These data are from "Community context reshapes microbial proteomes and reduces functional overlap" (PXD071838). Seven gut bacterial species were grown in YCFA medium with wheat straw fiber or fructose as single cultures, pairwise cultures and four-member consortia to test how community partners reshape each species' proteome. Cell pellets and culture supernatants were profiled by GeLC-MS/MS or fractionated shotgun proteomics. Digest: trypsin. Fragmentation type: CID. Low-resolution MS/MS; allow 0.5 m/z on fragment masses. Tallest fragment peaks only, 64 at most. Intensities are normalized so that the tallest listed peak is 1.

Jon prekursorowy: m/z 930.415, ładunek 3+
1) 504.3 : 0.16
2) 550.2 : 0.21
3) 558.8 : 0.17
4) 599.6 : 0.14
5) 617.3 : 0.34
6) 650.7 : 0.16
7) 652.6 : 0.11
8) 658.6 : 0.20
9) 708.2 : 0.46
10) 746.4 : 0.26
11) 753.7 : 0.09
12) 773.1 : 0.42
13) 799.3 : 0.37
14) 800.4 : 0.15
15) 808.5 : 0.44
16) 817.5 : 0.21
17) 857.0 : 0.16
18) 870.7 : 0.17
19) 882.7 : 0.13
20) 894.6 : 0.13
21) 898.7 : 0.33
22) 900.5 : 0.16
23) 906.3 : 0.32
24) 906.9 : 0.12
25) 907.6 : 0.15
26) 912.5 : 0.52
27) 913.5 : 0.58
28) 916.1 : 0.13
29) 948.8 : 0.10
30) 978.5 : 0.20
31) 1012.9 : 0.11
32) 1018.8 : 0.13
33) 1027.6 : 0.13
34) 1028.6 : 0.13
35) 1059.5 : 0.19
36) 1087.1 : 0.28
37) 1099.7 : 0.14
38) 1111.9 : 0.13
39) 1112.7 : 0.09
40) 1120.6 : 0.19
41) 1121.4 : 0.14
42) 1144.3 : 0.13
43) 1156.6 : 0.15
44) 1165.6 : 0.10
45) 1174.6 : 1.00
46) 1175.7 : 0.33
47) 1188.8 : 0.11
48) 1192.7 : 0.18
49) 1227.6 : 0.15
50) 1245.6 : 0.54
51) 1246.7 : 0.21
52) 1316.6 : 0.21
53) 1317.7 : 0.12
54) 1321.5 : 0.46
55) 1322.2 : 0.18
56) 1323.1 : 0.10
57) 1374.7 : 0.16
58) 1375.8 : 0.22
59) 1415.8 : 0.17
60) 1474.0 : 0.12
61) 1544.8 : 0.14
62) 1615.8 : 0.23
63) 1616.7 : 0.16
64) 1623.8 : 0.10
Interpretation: M[+15.9949]ADAVIEANQGAEVEAPVAEEVSEDAE (probable)
Modified residues: oxidation on M1; Chemical formula: C114H181N29O50S; Matched intensity: 58%; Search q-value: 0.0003; From protein: Small ribosomal subunit protein uS2 (rpsB, A0A1M5YT62); Organism: Butyrivibrio fibrisolvens
Peaks accounted for: 504.3 b5+; 550.2 y5+; 617.3 b6+; 708.2 b14++; 746.4 b7+; 773.1 b15++; 808.5 b16++; 817.5 b8+; 857.0 b17++; 906.3 b18++; 913.5 b9-H2O+; 978.5 y9+; 1059.5 b10+; 1120.6 b22++; 1156.6 y11-H2O+; 1174.6 y11+; 1175.7 y11+ M+1; 1227.6 y12-H2O+; 1245.6 y12+; 1246.7 y12+ M+1; 1316.6 b13+; 1317.7 b13+ M+1; 1321.5 b26++; 1374.7 y13+; 1415.8 b14+; 1544.8 b15+; 1615.8 b16+; 1616.7 b16+ M+1